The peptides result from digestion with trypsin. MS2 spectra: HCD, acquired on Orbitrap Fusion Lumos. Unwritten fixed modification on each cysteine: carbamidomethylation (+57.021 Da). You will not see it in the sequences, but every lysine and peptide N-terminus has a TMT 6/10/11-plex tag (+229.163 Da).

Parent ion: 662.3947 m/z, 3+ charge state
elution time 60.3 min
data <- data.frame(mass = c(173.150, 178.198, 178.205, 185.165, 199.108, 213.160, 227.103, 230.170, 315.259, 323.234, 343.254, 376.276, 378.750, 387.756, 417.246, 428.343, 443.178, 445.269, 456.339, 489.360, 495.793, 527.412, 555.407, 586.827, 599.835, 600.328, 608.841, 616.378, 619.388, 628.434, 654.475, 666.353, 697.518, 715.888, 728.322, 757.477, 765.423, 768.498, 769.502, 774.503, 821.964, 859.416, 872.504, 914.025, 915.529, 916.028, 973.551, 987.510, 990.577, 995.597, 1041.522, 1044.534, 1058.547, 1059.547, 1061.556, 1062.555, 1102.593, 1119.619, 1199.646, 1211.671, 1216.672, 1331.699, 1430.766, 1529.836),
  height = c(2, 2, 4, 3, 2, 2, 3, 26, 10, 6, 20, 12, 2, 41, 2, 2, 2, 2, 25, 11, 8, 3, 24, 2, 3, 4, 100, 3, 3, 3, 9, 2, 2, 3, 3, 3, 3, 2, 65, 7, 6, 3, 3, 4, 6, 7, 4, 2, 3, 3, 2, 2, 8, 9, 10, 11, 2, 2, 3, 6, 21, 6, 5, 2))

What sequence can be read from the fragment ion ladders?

The precursor, m/z 662.3947 with charge state 3+, has neutral mass 1984.162 Da.

Stepping through the y ions from the C-terminus, beginning from water plus a proton (19.018):
y1 376.276: +357.258 = K(+229.16)
y2 489.360: +113.084 = L/I
y4 774.503: +285.143 = a gap (could be E + R, or V + W, in either order)
y6 990.577: +216.074 = a gap (could be D + T, or E + S, in either order)
y7 1119.619: +129.042 = E
y8 1216.672: +97.053 = P
y9 1331.699: +115.027 = D
y10 1430.766: +99.067 = V
y11 1529.836: +99.070 = V
Beyond the last y ion, up to the whole peptide (MH+): 455.33 = a gap consistent with L/I + L/I, after taking off the terminal +229.16

b ladder from the N-terminus, baseline proton = 1.007:
b1 343.254: +342.247 = L/I with the terminal +229.16
b2 456.339: +113.085 = L/I
b3 555.407: +99.068 = V
b4 654.475: +99.068 = V
b5 769.502: +115.027 = D
b7 995.597: +226.095 = a gap (could be E + P, in either order)
b9 1211.671: +216.074 = a gap (could be D + T, or E + S, in either order)

From these steps alone: LLVVDPE[gap 216.074][gap 285.143]LK. L = Leu or Ile.

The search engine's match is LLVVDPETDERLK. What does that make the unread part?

216.074: TD, 216.075 by calculation
285.143: ER, 285.144 by calculation
The whole peptide comes to 1984.161 Da, against 1984.162 measured.

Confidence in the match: almost certain, 99%
Fragment matches:
- 376.28: y1
- 489.36: y2
- 323.23: y3²⁺
- 774.50: y4
- 387.76: y4²⁺
- 445.27: y5²⁺
- 990.58: y6
- 495.79: y6²⁺
- 1119.62: y7
- 1216.67: y8
- 608.84: y8²⁺
- 1331.70: y9
- 666.35: y9²⁺
- 1430.77: y10
- 715.89: y10²⁺
- 1529.84: y11
- 765.42: y11²⁺
- 821.96: y12²⁺
- 343.25: b1
- 456.34: b2
- 555.41: b3
- 654.48: b4
- 769.50: b5
- 995.60: b7
- 1211.67: b9
- 628.43: y3-NH3
- 757.48: y4-NH3
- 378.75: y4-H2O²⁺
- 872.50: y5-NH3
- 973.55: y6-NH3
- 1102.59: y7-NH3
- 1199.65: y8-NH3
- 599.84: y8-H2O²⁺
- 600.33: y8-NH3²⁺
- 315.26: a1
- 428.34: a2
- 527.41: a3
- 185.17: int LV-CO
- 199.11: int PE-CO
- 213.16: int LV
- 227.10: int PE
- 443.18: int DPET
- 728.32: int PETDER
- 230.17: intact tag